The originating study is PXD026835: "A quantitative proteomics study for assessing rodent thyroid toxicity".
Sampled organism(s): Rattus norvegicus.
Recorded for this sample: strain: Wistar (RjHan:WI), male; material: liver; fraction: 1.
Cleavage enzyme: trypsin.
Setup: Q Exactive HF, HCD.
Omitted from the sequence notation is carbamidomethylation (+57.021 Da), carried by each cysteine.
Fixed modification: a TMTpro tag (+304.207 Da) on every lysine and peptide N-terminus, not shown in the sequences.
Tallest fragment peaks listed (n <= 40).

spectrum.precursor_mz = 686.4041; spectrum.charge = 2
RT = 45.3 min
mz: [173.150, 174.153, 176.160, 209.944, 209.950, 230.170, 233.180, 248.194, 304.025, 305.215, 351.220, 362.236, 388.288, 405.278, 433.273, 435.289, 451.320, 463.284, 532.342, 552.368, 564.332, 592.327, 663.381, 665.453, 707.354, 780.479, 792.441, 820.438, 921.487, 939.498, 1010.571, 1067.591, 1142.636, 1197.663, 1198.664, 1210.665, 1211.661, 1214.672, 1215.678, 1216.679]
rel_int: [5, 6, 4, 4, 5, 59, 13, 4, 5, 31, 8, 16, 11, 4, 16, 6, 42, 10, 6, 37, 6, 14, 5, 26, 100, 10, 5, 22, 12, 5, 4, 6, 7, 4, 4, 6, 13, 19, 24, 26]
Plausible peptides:
  GTEDITK (prob. 99%)
Theoretical neutral mass: 1370.7902 Da
Share of listed intensity explained: 56%
Order not shown by the fragments: none
Marked peaks:
305.215	whole tag
362.236	b1
435.289	a2
451.320	y1
463.284	b2
552.368	y2
564.332	a3
592.327	b3
665.453	y3
707.354	b4
780.479	y4
792.441	a5
820.438	b5
921.487	b6
1010.571	y6